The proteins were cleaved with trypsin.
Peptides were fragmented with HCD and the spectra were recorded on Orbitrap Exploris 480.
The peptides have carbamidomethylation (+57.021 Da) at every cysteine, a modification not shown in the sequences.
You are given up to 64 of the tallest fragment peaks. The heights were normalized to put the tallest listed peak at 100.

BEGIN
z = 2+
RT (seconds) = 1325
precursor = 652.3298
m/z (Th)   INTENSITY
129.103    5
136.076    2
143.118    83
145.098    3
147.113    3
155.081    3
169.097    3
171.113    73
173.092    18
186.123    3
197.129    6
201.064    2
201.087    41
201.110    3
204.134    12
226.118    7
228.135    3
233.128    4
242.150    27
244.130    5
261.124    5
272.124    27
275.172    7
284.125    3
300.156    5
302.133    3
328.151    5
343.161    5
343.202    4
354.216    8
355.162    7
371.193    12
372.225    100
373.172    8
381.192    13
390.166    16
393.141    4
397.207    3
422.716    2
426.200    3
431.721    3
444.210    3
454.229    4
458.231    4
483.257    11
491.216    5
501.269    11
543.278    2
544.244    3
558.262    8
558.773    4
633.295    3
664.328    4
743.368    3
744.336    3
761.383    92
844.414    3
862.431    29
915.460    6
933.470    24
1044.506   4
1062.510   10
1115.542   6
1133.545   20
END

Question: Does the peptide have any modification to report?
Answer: No modifications to list.

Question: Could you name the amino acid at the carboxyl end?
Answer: The residue is lysine (K).

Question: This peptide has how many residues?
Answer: Residue count: 13.

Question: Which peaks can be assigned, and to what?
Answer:
- y_1, 147.11
- y_2, 204.13
- y_3, 275.17
- y_4, 372.23
- y_5, 501.27
- y_6, 664.33
- y_7, 761.38
- y_7++, 381.19
- y_8, 862.43
- y_8++, 431.72
- y_9, 933.47
- y_10, 1062.51
- y_11, 1133.55
- b_2, 171.11
- b_3, 242.15
- b_4, 371.19
- b_6, 543.28
- y_1-H2O, 129.10
- y_2-H2O, 186.12
- y_4-H2O, 354.22
- y_5-H2O, 483.26
- y_7-H2O, 743.37
- y_8-H2O, 844.41
- y_8-H2O++, 422.72
- y_9-H2O, 915.46
- y_9-H2O++, 458.23
- y_10-H2O, 1044.51
- y_11-H2O, 1115.54
- a_2, 143.12
- internal AT-CO, 145.10
- internal AT-H2O, 155.08
- internal PA, 169.10
- internal AT, 173.09
- internal AE, 201.09
- internal PAG, 226.12
- internal PY-CO, 233.13
- internal PY, 261.12
- internal AEA, 272.12
- internal EAT-H2O, 284.13
- internal VAE, 300.16
- internal EAT, 302.13
- internal EPAG, 355.16
- internal AEAT, 373.17
- internal PYE, 390.17
- internal TPYE, 491.22
- Y immonium, 136.08

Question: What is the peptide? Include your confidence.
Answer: AVAEATPYEPAGK - very high